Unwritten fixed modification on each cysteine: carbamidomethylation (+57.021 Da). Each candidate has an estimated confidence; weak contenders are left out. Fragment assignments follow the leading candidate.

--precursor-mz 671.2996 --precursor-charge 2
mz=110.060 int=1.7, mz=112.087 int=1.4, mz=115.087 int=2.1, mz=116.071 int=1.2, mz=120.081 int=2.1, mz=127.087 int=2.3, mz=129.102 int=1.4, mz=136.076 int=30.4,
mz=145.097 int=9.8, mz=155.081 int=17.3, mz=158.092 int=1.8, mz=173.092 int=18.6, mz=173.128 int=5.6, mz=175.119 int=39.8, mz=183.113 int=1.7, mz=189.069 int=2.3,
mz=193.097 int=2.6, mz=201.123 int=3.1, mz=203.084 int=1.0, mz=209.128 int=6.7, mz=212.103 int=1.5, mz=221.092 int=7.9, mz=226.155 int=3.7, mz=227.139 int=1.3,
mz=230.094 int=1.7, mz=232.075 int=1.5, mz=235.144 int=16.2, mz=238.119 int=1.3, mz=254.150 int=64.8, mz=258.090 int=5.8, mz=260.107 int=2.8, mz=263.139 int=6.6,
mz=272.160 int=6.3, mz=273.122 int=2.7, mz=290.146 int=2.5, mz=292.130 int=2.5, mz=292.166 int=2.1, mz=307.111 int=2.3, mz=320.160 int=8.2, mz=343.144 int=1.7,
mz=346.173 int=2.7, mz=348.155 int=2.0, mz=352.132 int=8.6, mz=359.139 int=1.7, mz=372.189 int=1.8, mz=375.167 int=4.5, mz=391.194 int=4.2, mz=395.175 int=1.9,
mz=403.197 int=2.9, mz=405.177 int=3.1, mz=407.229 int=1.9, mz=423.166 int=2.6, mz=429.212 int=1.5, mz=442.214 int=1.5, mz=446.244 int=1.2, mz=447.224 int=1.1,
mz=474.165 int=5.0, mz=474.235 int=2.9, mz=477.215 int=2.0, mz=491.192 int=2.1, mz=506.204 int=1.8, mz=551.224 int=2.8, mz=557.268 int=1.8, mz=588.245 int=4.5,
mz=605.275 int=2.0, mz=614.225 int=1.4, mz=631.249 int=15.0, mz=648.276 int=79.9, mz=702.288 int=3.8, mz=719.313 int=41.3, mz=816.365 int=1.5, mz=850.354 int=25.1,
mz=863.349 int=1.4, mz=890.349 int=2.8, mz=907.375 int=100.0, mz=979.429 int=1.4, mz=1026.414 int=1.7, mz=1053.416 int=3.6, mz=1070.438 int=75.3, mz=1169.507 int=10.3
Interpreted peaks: 175.119 y1 +R, 290.146 y2 +D, 391.194 y3 +T, 551.224 y4 +C, 648.276 y5 +P, 719.313 y6 +A, 850.354 y7 +M, 907.375 y8 +G, 1070.438 y9 +Y, 1169.507 y10 +V, 173.092 b2 +AT, 272.160 b3 +V, 158.092 y1-17, 273.122 y2-17, 631.249 y5-17, 702.288 y6-17, 890.349 y8-17, 1053.416 y9-17, 155.081 b2-18, 254.150 b3-18, 474.235 b5-18, 605.275 b6-18, 145.097 a2, 173.128 int TV-28, 183.113 int TV-18, 189.069 int GM, 193.097 int YG-28, 201.123 int TV, 203.084 int MA, 221.092 int YG, 230.094 int PC-28, 235.144 int VY-28, 258.090 int PC, 260.107 int GMA, 263.139 int VY, 320.160 int VYG, 352.132 int YGM, 359.139 int PCT, 474.165 int PCTD, 112.087 immonium R-17, 136.076 immonium Y
Interpretation: ATVYGMAPCTDR, almost certain
Mods: only the fixed ones | Molecular formula: C55H88N16O19S2 | Theoretical neutral mass: 1340.5853 Da | Cleavages seen: 10 of 11 | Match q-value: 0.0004 | Organism: Spodoptera frugiperda | Observed mass: 1340.585 Da

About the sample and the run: The study's record names Spodoptera frugiperda and Trichoplusia ni. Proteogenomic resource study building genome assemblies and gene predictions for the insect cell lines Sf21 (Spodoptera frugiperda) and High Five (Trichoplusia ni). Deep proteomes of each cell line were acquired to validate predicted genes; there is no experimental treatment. Conditions of this sample: strain: Sf21; material: cells; extract: tryptic peptides, high pH reversed-phase prefractionated; method: MaxQuant Andromeda peak list, HCD FTMS. The digest was prepared with trypsin. Charge deconvolution was applied to those fragments whose charge was readable.